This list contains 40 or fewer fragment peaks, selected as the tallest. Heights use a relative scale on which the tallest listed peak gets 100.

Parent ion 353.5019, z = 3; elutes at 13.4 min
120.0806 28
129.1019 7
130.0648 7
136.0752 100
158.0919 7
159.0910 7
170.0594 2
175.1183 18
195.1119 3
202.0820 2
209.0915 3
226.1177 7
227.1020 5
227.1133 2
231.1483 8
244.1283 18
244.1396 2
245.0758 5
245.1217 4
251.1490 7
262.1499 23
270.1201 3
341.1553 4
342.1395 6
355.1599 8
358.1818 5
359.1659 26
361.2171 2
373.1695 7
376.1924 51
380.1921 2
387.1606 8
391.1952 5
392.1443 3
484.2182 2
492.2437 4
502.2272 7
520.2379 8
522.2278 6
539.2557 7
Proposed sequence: KDEFYNSR
Assignment confidence: confident, 99%
Mods: none
Bond coverage: 6 of 7
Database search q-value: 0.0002
Protein match: Vacuolar segregation protein 7 (VAC7, P53950)
Residues: 716-723
Peak labels:
| m/z | ion |
|---|---|
| 136.08 | Y immonium |
| 376.19 | y3+ |
| 120.08 | F immonium |
| 359.17 | y3-NH3+ |
| 262.15 | y2+ |
| 244.13 | b2+ |
| 175.12 | y1+ |
| 520.24 | b4+ |
| 355.16 | b3-H2O+ |
| 373.17 | b3+ |
| 539.26 | y4+ |
| 502.23 | b4-H2O+ |
| 226.12 | b2-H2O+ |
| 158.09 | y1-NH3+ |
| 522.23 | y4-NH3+ |
| 227.10 | b2-NH3+ |
| 358.18 | y3-H2O+ |
| 245.08 | int DE |
| 245.12 | y2-NH3+ |
| 492.24 | a4+ |
| 392.14 | int DEF |
| 202.08 | int NS |
| 244.14 | y2-H2O+ |

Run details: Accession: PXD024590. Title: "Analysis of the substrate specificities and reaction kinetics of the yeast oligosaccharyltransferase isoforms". Species sampled: Saccharomyces cerevisiae. Sample details: strain: BY4742 derivative; material: purified oligosaccharyltransferase complex; genotype: OST3 complex only (ost6 deletion, OST3 overexpression, OST4-1D4 tag); extract: tryptic peptides, EndoH deglycosylated. Digestion of the proteins employed trypsin. The spectra come from Q Exactive, and fragmentation was by HCD.